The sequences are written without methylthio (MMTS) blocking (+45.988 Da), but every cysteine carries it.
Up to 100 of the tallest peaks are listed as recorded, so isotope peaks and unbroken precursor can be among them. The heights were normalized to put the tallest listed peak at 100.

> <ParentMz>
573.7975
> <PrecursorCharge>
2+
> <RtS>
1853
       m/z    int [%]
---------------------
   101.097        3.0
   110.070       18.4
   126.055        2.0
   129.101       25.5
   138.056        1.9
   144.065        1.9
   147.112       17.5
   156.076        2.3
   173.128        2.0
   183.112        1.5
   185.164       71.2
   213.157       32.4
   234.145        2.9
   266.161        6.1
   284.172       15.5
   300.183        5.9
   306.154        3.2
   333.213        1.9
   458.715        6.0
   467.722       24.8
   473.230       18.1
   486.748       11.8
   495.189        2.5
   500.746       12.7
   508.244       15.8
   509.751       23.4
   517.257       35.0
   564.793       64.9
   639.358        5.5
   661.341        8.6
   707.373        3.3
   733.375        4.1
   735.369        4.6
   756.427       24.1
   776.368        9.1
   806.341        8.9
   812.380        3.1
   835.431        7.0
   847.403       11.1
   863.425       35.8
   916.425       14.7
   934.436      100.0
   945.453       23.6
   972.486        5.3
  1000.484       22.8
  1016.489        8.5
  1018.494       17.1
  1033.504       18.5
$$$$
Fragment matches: 934.436 [y9], 185.164 [a2], 564.793 [precursor-H2O++], 863.425 [b9], 517.257 [y10++], 213.157 [b2], 129.101 [y1-H2O], 467.722 [y9++], 1000.484 [b10], 1033.504 [y10], 110.070 [imm(H)], 147.112 [y1], 284.172 [y2], 916.425 [y9-H2O], 500.746 [b10++], 847.403 [y8], 776.368 [y7], 835.431 [a9], 266.161 [y2-H2O], 458.715 [y9-H2O++], 639.358 [y6], 972.486 [a10], 735.369 [b8], 707.373 [a8]
Plausible peptides: {"IVSADGAVQHK with a sodium ion in place of a proton (+21.982 Da) (unlocalised)": "90%"}
Protein: Apyrase-3 (apy-3, G4WZX9); Protein positions: 188-198; Organism: Heligmosomoides polygyrus; Observed mass: 1145.580 Da

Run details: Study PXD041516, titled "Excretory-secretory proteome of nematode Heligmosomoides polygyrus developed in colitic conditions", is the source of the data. This one is from Heligmosomoides polygyrus bakeri. Recorded for this sample: material: excretory-secretory products; time: L4 stage (6 days post infection). Proteolytic enzyme: trypsin. Instrument | LTQ Orbitrap Elite.